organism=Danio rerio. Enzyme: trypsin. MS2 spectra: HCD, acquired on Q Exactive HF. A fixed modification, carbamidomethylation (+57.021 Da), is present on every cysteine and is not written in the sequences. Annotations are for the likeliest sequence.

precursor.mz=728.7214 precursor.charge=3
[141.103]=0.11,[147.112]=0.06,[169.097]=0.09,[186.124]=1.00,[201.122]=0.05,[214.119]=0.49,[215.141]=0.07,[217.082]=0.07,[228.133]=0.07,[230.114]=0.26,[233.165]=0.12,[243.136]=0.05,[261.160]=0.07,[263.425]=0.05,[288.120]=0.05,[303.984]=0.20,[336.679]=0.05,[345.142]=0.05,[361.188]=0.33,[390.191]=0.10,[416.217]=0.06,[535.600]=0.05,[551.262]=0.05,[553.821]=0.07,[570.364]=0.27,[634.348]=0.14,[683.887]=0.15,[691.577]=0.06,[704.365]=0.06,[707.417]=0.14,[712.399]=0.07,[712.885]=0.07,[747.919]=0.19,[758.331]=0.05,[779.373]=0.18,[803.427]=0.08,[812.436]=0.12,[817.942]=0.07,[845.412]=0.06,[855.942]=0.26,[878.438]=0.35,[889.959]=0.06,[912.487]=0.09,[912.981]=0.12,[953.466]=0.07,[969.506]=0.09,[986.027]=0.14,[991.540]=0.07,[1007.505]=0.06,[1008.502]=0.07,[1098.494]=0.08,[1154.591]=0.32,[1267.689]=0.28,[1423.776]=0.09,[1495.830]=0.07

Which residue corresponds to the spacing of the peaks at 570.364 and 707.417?
The gap comes to 137.053. The residue that fits is histidine (H), residue mass 137.059.

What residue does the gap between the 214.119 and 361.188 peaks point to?
A difference of 147.069 is observed; it matches phenylalanine (F), residue mass 147.068.

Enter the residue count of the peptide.
Number of residues: 20.

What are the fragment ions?
147.112 [y1 +K]; 570.364 [y5]; 707.417 [y6 +H]; 969.506 [y8 +FD]; 1154.591 [y10 +GQ]; 1267.689 [y11 +L]; 634.348 [y11 2+]; 683.887 [y12 2+ +V]; 1423.776 [y13 +G]; 712.399 [y13 2+]; 747.919 [y14 2+ +A]; 812.436 [y15 2+ +E]; 855.942 [y16 2+ +S]; 912.487 [y17 2+ +L]; 986.027 [y18 2+ +F]; 214.119 [b2 +NV]; 361.188 [b3 +F]; 803.427 [y15-H2O 2+]; 186.124 [a2]; 217.082 [int SE]; 228.133 [int AGV]; 233.165 [int FL-CO]; 261.160 [int FL]; 288.120 [int SEA]; 345.142 [int SEAG]

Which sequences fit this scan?
NVFLSEAGVLGQFDHPNVLK
Certainty: 99%

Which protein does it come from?
receptor protein-tyrosine kinase (ephb6, A0A8M2BKS8), residues 685 to 704.

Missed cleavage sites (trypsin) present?
No, none.